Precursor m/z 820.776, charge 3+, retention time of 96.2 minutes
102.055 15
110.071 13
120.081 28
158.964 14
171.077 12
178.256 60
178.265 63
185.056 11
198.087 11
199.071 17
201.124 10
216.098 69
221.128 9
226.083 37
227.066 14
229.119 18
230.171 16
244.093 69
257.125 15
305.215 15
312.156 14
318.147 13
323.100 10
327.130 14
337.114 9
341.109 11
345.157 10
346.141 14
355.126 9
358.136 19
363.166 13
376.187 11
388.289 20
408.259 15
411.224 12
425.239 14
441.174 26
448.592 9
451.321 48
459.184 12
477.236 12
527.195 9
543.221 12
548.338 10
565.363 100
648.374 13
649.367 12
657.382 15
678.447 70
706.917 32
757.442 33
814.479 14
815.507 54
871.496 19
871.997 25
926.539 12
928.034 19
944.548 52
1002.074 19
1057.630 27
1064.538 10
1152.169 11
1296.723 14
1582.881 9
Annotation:
- 451.321: y1 +K(tmtpro)
- 565.363: y2 +N
- 678.447: y3 +L
- 815.507: y4 +H
- 408.259: y4++
- 944.548: y5 +E
- 1057.630: y6 +I
- 657.382: y8++ +QQ
- 706.917: y9++ +V
- 757.442: y10++ +T
- 871.496: y12++ +DL
- 928.034: y13++ +L
- 244.093: b2 +NE
- 358.136: b3 +N
- 459.184: b4 +T
- 548.338: y2-NH3
- 926.539: y5-H2O
- 1296.723: y8-NH3
- 648.374: y8-H2O++
- 226.083: b2-H2O
- 227.066: b2-NH3
- 341.109: b3-NH3
- 441.174: b4-H2O
- 216.098: a2
- 201.124: TV internal
- 229.119: LD internal
- 257.125: QQ internal
- 345.157: NTF-H2O internal
- 363.166: NTF internal
- 376.187: FLD internal
- 477.236: TFLD internal
- 102.055: imm. E
- 110.071: imm. H
- 120.081: imm. F
- 305.215: intact tag
- 871.997: y12++ isotope
Match: NENTFLDLTVQQIEHLNK(tmtpro)
Estimated confidence: near certain
Formula: C102[13C]7H175N27[15N]2O35
Theoretical neutral mass: 2459.2981 Da
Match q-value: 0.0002
Protein's organism: Mus musculus
Observed mass: 2459.306 Da
Residues the ladder does not order: N1-E2, D7-L8

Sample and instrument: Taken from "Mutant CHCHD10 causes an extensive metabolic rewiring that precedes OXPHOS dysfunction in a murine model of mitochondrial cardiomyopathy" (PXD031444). The origin of the sample is Mus musculus. Conditions of this sample: material: heart. Proteins were subjected to digestion with trypsin. Instrument and fragmentation method: Orbitrap Fusion Lumos, HCD.